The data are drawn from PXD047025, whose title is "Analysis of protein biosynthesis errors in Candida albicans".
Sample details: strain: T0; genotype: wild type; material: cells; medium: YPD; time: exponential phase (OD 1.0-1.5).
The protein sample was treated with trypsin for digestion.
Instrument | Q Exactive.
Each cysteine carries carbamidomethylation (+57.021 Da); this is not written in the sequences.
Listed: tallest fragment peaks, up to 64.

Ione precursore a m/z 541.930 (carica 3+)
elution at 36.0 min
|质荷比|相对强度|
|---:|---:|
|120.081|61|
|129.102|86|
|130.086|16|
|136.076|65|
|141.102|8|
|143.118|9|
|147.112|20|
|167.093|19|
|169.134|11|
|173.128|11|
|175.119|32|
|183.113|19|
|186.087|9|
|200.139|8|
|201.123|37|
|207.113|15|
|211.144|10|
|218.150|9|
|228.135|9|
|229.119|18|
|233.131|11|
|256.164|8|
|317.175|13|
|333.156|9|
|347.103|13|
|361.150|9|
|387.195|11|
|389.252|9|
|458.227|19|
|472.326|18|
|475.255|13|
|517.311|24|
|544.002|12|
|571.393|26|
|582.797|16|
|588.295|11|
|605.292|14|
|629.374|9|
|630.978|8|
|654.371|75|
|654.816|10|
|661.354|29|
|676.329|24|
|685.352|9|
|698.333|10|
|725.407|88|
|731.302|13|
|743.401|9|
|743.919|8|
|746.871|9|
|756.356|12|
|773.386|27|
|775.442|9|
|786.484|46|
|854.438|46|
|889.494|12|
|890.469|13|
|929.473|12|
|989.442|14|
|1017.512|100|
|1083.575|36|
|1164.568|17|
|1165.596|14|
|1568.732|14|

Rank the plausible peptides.
IDSGSFYEAHQTLR
Est. probability: 99%

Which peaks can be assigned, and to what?
120.081  Imm-F
136.076  Imm-Y
175.119  y1
201.123  a2
229.119  b2
389.252  y3
517.311  y4
582.797  y9^2+
654.371  y5
654.816  y11^2+
698.333  y12^2+
725.407  y6
854.438  y7
1017.512  y8
1164.568  y9